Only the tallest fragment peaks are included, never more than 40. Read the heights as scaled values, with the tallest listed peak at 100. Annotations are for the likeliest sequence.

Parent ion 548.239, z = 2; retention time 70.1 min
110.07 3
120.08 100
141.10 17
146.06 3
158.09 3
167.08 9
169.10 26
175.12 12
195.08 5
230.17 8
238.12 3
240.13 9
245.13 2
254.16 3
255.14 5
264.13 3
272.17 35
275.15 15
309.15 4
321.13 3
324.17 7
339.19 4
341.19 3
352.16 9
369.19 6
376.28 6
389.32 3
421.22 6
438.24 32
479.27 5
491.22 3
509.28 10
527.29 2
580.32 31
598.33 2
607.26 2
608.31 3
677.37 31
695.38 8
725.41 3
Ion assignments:
Imm-F 120.08
internal PA-CO 141.10
a1 146.06
y1-NH3 158.09
internal PA 169.10
y1 175.12
internal PAA 240.13
internal FP 245.13
y2-H2O 254.16
y2-NH3 255.14
y2 272.17
b2 321.13
y7-H3PO4++ 339.19
y3-H3PO4 341.19
y4-H3PO4 438.24
y5-H3PO4 509.28
y6-H3PO4 580.32
y5 607.26
y7-H3PO4 677.37
Best hit: (ac)-MFPAAPS(ph)PR
Confidence in the match: high, 99%
Alternatives: none in contention
Modified residues: acetylation on the N-terminus and phosphorylation on S7
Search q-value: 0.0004
Protein's organism: Homo sapiens
Residues whose order the peaks leave open: M1-F2, P3-A4, A5-S7

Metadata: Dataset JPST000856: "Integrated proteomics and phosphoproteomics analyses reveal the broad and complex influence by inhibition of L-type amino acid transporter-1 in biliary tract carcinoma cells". The sample under study is from Homo sapiens. Cells treated with JPH203 for 1 day; proteins digested, TMT-labelled, phosphopeptides enriched by immobilized metal affinity chromatography (IMAC) or whole proteome analysed; fractionated; LC-MS/MS on Q Exactive with MS2-based TMT quantitation. Recorded for this sample: strain: KKU-055; material: biliary tract cancer cells; extract: IMAC phosphopeptide enrichment. Enzyme: trypsin. Instrument: Q Exactive.